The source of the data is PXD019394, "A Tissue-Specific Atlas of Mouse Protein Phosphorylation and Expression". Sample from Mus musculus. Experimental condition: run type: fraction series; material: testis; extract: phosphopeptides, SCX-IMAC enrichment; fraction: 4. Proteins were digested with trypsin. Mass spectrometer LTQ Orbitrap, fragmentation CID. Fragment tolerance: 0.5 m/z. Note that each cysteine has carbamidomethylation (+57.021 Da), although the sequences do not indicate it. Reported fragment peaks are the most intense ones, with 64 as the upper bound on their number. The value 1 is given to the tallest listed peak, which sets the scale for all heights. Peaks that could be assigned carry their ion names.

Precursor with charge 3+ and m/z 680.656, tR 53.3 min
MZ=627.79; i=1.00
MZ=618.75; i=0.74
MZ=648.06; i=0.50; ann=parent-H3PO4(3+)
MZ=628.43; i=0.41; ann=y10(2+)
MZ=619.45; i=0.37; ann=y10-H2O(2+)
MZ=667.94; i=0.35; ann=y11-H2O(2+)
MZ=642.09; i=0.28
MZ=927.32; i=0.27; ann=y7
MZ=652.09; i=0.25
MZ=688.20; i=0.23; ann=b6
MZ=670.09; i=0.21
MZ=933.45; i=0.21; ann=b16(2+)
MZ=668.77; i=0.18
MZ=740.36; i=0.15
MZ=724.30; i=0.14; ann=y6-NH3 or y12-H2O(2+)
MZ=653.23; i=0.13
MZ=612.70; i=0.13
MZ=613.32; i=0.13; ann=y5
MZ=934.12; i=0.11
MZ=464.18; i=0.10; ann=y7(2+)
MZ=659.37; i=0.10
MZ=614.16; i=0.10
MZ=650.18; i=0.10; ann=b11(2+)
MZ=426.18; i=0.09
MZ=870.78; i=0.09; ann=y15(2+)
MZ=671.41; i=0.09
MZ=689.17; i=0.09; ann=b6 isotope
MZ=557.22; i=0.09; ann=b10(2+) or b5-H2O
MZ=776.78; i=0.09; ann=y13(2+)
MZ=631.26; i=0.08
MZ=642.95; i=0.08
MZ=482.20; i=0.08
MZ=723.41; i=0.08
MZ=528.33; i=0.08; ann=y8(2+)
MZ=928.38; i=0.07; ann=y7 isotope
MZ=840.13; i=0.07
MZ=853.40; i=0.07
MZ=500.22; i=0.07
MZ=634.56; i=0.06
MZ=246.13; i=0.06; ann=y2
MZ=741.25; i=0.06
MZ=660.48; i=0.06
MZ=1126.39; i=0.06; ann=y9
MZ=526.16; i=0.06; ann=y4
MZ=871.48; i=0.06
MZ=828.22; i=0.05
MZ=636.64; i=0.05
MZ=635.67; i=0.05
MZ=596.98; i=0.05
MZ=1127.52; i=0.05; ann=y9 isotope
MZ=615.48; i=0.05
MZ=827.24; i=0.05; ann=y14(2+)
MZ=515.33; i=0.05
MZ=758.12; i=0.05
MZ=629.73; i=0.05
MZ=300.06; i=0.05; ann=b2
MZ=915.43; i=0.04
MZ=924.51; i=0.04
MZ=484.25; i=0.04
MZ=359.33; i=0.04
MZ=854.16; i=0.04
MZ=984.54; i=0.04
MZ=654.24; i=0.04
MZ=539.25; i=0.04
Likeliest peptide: WLSTSIPEAQWQSS(ph)LAR
Match probability: 0.80
Close rivals: WLSTSIPEAQWQS(ph)SLAR 0.15
Protein match: Fatty acid synthase (Fasn, P19096); Residues: 712-728; Protein's organism: Mus musculus